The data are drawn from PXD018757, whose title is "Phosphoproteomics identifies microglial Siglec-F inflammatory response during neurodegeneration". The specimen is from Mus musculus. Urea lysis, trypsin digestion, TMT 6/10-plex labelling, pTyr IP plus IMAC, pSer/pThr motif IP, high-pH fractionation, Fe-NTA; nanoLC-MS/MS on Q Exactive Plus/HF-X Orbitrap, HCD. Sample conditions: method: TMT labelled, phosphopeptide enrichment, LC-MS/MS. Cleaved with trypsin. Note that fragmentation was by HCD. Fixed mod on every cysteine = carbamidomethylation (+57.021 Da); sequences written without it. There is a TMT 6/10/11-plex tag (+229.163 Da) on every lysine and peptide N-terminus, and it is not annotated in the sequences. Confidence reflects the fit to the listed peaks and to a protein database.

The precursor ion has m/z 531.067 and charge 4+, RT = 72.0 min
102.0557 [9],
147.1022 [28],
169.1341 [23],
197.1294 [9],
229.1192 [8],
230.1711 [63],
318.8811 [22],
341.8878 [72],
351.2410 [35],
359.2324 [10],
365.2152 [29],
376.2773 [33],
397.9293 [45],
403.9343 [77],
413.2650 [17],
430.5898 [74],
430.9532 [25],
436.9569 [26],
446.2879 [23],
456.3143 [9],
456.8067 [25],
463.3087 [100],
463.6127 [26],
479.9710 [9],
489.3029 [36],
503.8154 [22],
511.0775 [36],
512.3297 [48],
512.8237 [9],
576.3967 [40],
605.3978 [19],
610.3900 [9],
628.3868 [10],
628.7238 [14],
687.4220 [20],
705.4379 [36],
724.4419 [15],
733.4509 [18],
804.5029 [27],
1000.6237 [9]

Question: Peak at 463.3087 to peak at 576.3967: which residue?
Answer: For a gap of 113.0880, the match is leucine or isoleucine (L/I), with residue mass 113.0841.

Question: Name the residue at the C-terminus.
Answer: The residue is lysine (K).

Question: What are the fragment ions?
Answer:
| m/z | ion |
|---|---|
| 376.2773 | y1 +K |
| 463.3087 | y2 +S |
| 576.3967 | y3 +L |
| 705.4379 | y4 +E |
| 804.5029 | y5 +V |
| 1000.6237 | y7 +PV |
| 351.2410 | b2^2+ +NK |
| 318.8811 | b4^3+ +PR |
| 446.2879 | y2-NH3 |
| 687.4220 | y4-H2O |
| 512.3297 | b5-H3PO4^2+ |
| 610.3900 | b7-H3PO4^2+ |
| 724.4419 | b9-H3PO4^2+ |
| 102.0557 | immonium E |
| 230.1711 | cleaved tag |

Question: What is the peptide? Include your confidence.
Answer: NKPRS(+79.97)PVVELSK
Certainty: very strong

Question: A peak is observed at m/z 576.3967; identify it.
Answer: m/z 576.3967: y3, the last 3 residues (LSK), charge 1+.

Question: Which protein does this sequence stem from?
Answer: Beta-adrenergic receptor kinase 1 (Grk2, Q99MK8), residues 666 to 677.

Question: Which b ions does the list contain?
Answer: b2 and b4.

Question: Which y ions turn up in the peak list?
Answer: y1, y2, y3, y4, y5 and y7.